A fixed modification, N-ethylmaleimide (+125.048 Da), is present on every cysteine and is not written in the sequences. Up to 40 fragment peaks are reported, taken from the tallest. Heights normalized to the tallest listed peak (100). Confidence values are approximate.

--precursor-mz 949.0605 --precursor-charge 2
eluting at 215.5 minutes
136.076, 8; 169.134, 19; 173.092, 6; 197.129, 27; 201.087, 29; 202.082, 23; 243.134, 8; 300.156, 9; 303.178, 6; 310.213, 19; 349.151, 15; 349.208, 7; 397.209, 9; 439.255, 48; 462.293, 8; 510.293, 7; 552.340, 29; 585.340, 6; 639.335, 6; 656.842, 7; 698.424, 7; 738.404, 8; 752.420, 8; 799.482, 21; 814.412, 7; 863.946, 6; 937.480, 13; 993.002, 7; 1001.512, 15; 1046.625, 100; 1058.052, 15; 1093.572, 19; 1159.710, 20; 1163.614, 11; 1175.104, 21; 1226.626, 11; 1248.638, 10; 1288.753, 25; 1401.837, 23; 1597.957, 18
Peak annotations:
y3: 349.208
y4: 462.293
y9: 1046.625
y10: 1159.710
y11: 1288.753
y12: 1401.837
y14: 1597.957
y14++: 799.482
b2: 201.087
b3: 300.156
b4: 397.209
b7: 738.404
a2: 173.092
int(VP-CO): 169.134
int(VP): 197.129
int(LE): 243.134
int(PVL): 310.213
int(PVLE): 439.255
int(PVLEI): 552.340
int(PQFLV): 585.340
int(PQFLVI): 698.424
Peptide call: AEVPVLEIPQFLVITTK
Probability correct: 99%
Mass error: +4.9 ppm
Explained intensity: 67%
Bond coverage: 9 of 16
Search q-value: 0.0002
Taxon: Drosophila melanogaster
Observed mass: 1896.106 Da

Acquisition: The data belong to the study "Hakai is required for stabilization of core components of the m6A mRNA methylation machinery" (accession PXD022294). Sample species: Drosophila melanogaster. The sample: strain: S2R+; material: cells; genotype: control knockdown (lacZ dsRNA). The digestion used trypsin. Recorded with HCD fragmentation (instrument: Q Exactive Plus).